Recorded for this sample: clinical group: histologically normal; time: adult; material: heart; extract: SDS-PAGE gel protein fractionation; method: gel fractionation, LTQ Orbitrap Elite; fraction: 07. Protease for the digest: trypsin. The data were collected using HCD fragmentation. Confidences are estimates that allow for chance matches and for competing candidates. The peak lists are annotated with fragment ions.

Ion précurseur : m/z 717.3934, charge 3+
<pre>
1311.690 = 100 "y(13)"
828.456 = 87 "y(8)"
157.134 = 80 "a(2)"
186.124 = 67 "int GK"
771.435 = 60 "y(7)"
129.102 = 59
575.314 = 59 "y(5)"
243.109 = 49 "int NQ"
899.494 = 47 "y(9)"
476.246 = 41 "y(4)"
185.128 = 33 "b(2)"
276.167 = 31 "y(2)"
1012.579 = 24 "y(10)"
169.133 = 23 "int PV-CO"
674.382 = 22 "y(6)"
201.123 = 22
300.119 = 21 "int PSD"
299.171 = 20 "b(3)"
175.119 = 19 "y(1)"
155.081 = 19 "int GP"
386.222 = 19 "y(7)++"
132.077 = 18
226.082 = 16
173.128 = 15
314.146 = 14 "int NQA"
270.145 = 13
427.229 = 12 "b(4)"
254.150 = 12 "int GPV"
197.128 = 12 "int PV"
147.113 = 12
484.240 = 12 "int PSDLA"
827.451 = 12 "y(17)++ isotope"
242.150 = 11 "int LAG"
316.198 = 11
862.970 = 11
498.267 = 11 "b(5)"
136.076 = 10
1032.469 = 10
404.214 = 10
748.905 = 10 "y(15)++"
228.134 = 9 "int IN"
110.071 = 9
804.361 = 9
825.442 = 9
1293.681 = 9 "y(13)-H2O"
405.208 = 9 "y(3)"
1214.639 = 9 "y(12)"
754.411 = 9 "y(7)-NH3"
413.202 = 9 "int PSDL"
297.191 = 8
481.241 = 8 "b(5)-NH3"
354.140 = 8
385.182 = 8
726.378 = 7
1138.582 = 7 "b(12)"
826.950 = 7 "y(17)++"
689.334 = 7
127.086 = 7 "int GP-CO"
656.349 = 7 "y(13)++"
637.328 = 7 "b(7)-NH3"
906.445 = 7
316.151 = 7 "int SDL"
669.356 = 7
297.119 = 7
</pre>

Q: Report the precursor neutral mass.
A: Using (m/z − 1.00728) × 3, the mass is 2149.158 Da.

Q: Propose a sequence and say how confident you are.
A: AINQAGVGKPSDLAGPVVAETR - 99%

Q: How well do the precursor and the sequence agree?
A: Calculated m/z: 717.3903; error: +4.3 ppm.

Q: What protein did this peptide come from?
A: Myomesin-1 (MYOM1, P52179), residues 1117 to 1138.

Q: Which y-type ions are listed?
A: y1, y2, y3, y4, y5, y6, y7, y8, y9, y10, y12, y13, y15 and y17.

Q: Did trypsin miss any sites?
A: No site was missed.